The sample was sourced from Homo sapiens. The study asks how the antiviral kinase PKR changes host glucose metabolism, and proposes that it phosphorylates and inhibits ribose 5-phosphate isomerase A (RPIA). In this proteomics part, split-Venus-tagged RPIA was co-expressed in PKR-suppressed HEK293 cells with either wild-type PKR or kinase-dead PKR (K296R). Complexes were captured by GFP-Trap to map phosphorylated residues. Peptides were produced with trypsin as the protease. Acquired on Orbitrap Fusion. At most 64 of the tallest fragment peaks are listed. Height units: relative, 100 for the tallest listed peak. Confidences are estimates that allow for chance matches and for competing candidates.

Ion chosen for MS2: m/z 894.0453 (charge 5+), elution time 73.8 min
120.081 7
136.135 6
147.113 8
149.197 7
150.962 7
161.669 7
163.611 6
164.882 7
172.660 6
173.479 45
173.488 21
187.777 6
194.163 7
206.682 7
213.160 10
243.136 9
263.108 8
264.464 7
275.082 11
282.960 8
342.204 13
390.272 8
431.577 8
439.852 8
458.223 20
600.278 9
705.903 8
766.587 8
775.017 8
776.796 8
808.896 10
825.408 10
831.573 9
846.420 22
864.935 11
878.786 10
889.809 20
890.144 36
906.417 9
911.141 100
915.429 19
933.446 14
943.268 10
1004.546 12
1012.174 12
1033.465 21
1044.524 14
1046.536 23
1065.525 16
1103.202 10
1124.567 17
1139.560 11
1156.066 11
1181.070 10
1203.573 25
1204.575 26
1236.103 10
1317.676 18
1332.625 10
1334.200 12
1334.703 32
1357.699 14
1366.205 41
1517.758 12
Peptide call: NNKNEFVSLINC(+57.02)SSQPPLISHGIGKDVESC(+57.02)HDM(+15.99)AALNILK
Confidence: strong
Molecular formula: C190H309N55O63S3
Mass error: +1.6 ppm
Matched intensity: 44%
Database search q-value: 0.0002
Protein: Double-stranded RNA-binding protein Staufen homolog 1 (STAU1, O95793)
Observed mass: 4465.190 Da
Order not fixed by the main ion series: N1-E5, F6-V7, N11-Q15, P17-I19, S20-D26, V27-H31, D32-L39
Peak assignments: 147.113 [y1] | 1004.546 [y9] | 808.896 [y14^2] | 1156.066 [y21^2] | 1317.676 [y24^2] | 878.786 [y24^3] | 1366.205 [y25^2] | 911.141 [y25^3] | 1103.202 [y30^3] | 600.278 [b5] | 846.420 [b7] | 933.446 [b8] | 1046.536 [b9] | 1124.567 [y10-NH3] | 1334.200 [y25-CH4SO^2] | 1357.699 [y25-NH3^2] | 915.429 [b8-H2O] | 458.223 [b8-H2O^2] | 120.081 [immonium F] | 1334.703 [y25-CH4SO^2 isotope]